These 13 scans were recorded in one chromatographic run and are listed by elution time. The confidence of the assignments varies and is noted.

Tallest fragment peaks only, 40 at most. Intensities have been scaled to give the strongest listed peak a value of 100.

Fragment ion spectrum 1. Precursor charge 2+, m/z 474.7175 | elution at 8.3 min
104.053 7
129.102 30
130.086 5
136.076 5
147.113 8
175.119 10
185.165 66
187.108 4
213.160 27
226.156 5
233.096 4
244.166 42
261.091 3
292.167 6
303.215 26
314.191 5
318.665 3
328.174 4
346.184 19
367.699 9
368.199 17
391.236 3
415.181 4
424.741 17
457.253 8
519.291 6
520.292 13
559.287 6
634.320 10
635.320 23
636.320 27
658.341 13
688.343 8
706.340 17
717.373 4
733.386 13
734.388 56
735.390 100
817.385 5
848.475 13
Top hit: MEEHQFK - 45% or another sequence or form - 55%
Annotated peaks: 104.053: Imm-M; 129.102: y_1-H2O; 130.086: y_1-NH3; 147.113: y_1; 233.096: a_2; 261.091: b_2; 688.343: y_5; 817.385: y_6

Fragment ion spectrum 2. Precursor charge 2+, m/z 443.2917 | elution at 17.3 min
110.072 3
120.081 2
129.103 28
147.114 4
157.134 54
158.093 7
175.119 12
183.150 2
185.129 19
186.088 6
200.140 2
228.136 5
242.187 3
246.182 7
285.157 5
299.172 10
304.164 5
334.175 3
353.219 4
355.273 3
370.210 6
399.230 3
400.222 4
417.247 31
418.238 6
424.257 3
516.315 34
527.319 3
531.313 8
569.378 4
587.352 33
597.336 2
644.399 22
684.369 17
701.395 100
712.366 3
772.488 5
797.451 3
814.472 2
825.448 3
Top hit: IKILGDVK - 85% or another sequence or form - 15%
Annotated peaks: 129.103: y_1-H2O; 147.114: y_1; 242.187: b_2; 246.182: y_2; 355.273: b_3; 400.222: y_4-H2O; 531.313: y_5; 644.399: y_6; 772.488: y_7
Further peaks fit a co-eluting peptide: ALNAVIER, charge 2, m/z 443.26; its peaks: 175.119: y_1; 185.129: b_2; 299.172: b_3; 304.164: y_2; 370.210: b_4; 417.247: y_3; 516.315: y_4; 587.352: y_5; 701.395: y_6

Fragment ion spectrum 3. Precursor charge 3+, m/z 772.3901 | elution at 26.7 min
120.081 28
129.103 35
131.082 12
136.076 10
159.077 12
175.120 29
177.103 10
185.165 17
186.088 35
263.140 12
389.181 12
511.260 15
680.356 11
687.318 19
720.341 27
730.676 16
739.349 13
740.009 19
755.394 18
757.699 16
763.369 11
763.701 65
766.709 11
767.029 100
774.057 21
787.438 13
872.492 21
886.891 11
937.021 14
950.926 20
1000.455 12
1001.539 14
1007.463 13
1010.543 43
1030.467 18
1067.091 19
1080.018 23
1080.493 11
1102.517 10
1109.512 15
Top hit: not identified

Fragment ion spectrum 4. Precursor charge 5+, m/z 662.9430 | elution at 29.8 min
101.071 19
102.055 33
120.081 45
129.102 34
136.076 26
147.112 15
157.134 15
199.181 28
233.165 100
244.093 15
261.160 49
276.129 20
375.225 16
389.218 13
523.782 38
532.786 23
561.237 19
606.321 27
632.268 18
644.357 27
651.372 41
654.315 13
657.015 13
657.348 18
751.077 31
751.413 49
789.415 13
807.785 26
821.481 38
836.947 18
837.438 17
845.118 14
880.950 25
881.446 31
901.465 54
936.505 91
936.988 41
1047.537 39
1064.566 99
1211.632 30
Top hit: not identified

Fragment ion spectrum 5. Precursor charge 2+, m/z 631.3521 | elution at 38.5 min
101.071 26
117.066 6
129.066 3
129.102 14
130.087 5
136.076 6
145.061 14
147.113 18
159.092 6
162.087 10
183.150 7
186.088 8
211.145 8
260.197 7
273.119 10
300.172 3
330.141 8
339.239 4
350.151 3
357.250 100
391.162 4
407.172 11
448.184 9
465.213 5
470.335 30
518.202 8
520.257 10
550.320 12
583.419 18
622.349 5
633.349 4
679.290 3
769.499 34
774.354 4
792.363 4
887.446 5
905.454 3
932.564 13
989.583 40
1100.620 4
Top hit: none found

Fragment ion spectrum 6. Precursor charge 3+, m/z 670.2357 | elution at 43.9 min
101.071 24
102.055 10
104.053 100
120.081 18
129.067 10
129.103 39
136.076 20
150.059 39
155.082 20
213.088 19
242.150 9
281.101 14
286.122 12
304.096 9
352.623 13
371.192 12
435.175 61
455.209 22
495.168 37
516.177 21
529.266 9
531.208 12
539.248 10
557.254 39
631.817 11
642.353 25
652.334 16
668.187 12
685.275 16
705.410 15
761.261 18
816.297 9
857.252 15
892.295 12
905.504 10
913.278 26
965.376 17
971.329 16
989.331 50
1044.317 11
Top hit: not identified

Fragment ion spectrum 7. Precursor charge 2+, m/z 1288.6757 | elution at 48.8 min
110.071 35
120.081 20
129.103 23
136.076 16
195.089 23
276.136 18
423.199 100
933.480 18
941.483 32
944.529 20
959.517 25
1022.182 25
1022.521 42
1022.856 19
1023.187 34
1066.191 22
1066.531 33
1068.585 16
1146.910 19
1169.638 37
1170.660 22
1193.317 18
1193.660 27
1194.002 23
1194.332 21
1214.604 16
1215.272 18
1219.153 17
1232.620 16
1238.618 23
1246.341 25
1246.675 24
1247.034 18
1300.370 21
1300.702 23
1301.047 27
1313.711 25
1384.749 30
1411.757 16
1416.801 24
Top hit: none found

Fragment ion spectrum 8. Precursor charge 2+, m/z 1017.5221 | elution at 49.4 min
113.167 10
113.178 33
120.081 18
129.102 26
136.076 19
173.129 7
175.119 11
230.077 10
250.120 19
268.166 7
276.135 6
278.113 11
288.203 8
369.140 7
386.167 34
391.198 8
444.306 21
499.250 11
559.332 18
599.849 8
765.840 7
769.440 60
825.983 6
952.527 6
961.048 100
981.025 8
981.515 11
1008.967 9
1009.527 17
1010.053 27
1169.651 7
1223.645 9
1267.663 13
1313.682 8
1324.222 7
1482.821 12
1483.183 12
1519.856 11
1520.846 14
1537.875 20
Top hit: none found

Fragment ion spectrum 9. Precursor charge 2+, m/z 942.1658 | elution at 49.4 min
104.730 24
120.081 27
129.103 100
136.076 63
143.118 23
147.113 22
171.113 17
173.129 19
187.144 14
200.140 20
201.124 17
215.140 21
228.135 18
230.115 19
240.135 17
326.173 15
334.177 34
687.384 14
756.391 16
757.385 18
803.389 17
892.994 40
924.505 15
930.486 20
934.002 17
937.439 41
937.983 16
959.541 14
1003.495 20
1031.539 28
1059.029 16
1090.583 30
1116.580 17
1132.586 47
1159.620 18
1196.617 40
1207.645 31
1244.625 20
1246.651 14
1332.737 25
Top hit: none found

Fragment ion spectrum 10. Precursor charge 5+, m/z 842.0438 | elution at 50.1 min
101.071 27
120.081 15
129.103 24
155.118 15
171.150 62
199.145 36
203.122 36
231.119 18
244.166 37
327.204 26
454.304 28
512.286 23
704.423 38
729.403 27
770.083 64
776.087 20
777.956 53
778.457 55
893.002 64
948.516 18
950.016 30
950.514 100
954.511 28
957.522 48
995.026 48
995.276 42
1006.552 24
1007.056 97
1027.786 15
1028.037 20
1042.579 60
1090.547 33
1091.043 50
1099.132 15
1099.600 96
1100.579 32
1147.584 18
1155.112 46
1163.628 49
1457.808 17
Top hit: not identified

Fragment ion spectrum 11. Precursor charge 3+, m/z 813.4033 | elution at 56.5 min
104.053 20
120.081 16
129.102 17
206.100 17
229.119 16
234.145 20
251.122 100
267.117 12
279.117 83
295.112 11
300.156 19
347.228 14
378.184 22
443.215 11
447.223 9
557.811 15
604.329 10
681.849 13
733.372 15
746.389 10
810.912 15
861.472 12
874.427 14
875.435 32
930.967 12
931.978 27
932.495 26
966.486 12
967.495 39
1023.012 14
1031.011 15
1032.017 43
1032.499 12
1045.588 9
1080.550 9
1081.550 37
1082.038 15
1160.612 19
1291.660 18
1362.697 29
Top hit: unknown
Several fragments fit a peptide of similar m/z: M(ox)FVEALEEIAMDIAKEAADLSK, charge 3, m/z 814.08; its peaks: 234.145: y_2; 295.112: b_2; 347.228: y_3; 604.329: y_6; 733.372: y_7; 861.472: y_8; 1045.588: y_10; 1160.612: y_11; 1291.660: y_12; 1362.697: y_13

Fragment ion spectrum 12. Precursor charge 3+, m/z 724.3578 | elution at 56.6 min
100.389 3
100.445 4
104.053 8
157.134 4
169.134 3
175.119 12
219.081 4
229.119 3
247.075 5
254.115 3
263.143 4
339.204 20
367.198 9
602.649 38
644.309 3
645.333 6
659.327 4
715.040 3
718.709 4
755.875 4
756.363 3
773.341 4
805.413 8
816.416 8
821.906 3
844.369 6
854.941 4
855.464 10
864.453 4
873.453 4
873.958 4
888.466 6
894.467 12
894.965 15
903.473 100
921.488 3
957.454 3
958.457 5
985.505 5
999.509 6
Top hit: no reliable match

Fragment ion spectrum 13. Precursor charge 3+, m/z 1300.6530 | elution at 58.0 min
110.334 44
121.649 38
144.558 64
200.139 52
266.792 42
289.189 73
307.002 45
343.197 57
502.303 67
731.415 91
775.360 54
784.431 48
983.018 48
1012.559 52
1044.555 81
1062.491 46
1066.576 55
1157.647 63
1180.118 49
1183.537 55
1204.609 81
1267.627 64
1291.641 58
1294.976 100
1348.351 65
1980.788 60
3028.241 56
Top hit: no peptide assigned

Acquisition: Organisms in this study: Nitratidesulfovibrio vulgaris str. Hildenborough and Methanococcus maripaludis S2. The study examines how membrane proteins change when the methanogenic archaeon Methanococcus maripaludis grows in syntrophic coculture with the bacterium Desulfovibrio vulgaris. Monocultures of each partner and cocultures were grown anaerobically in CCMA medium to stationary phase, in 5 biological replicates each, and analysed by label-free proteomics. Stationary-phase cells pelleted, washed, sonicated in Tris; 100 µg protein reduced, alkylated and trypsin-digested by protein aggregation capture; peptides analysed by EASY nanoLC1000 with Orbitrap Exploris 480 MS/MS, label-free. The digesting enzyme was trypsin. Instrument: Orbitrap Exploris 480 (fragmentation by HCD).